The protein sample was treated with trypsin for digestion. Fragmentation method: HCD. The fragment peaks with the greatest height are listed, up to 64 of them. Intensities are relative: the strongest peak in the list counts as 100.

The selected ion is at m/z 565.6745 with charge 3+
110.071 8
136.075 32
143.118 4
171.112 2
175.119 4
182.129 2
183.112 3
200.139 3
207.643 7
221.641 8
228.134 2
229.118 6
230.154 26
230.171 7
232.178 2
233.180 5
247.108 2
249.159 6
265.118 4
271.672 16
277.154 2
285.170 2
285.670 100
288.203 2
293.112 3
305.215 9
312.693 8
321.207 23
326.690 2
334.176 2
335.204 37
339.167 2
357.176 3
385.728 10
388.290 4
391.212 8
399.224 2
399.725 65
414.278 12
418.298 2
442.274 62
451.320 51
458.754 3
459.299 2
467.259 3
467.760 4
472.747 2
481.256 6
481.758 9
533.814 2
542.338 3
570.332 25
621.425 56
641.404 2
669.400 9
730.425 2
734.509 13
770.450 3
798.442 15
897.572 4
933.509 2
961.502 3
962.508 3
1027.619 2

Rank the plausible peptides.
(tmtpro)-HQVEYLGLK(tmtpro), 99%

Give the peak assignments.
451.320 (y1); 621.425 (y3); 734.509 (y4); 897.572 (y5); 442.274 (b1); 221.641 (b1^2); 570.332 (b2); 285.670 (b2^2); 669.400 (b3); 335.204 (b3^2); 798.442 (b4); 399.725 (b4^2); 961.502 (b5); 481.256 (b5^2); 277.154 (b2-NH3^2); 326.690 (b3-NH3^2); 391.212 (b4-NH3^2); 472.747 (b5-NH3^2); 414.278 (a1); 542.338 (a2); 641.404 (a3); 770.450 (a4); 933.509 (a5); 143.118 (int(LG-CO)); 171.112 (int(LG)); 200.139 (int(QV-CO)); 228.134 (int(QV)); 229.118 (int(VE)); 265.118 (int(EY-CO)); 293.112 (int(EY)); 334.176 (int(YLG)); 339.167 (int(QVE-H2O)); 357.176 (int(QVE)); 110.071 (H immonium); 136.075 (Y immonium); 305.215 (whole tag); 962.508 (b5 iso1)

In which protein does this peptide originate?
Unconventional myosin-If (MYO1F, O00160), residues 603 to 611 (shared; other genes: 1).